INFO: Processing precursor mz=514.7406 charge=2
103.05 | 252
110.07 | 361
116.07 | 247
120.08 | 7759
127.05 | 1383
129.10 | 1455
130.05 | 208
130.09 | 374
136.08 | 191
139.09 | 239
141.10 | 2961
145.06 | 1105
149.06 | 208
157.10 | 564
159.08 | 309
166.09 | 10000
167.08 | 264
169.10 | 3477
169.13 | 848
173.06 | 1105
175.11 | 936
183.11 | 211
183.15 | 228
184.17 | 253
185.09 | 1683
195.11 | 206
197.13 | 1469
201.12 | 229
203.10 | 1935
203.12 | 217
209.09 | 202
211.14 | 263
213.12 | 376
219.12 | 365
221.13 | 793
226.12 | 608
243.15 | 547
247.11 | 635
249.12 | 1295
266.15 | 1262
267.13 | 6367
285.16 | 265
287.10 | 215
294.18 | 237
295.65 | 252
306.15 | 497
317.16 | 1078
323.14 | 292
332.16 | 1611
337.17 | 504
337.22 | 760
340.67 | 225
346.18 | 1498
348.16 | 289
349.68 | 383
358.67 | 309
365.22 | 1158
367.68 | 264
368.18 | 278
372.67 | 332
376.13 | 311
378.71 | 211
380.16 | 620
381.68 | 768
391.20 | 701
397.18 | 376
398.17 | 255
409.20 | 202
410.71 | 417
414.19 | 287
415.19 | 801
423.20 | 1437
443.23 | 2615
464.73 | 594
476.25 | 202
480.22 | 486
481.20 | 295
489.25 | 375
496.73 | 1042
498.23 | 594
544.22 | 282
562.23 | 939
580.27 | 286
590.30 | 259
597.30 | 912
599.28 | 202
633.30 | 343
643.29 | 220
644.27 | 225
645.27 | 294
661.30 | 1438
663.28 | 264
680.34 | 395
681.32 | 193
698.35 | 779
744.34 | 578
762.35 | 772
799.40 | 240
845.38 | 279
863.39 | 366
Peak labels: 166.09 -> y1, 120.08 -> Imm-F, 267.13 -> y2, 203.10 -> internal-TT, 185.09 -> internal-TT-18, 661.30 -> b6, 423.20 -> b8-18^2, 249.12 -> y2-18, 145.06 -> a2, 173.06 -> b2, 562.23 -> b5, 175.11 -> internal-TT-28, 597.30 -> b6-64, 415.19 -> b4, 698.35 -> b7-64, 762.35 -> b7, 381.68 -> b7^2, 247.11 -> internal-M(+15.99)V, 498.23 -> b5-64, 744.34 -> b7-18, 243.15 -> internal-NK, 397.18 -> b4-18, 489.25 -> internal-NKM(+15.99)V, 863.39 -> b8, 219.12 -> internal-M(+15.99)V-28, 633.30 -> a6, 372.67 -> b7-18^2, 348.16 -> internal-M(+15.99)VT, 544.22 -> b5-18, 845.38 -> b8-18, 368.18 -> y3, 398.17 -> b4-17, 799.40 -> b8-64, 201.12 -> internal-VT, 644.27 -> b6-17, 643.29 -> b6-18, 287.10 -> b3, 183.11 -> internal-VT-18, 476.25 -> internal-KM(+15.99)VT
Best match: GDNKM(+15.99)VTTF (prob. 99%)
Calculated mass: 1027.4644 Da
Share of listed intensity explained: 55%
Bonds covered: 7 of 8
From protein: Fatty acid-binding protein, liver (Fabp1, P12710)
Organism: Mus musculus

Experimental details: The origin of the sample is Mus musculus. The spectra come from peptides that were not subjected to protease digestion. Fragmentation by HCD.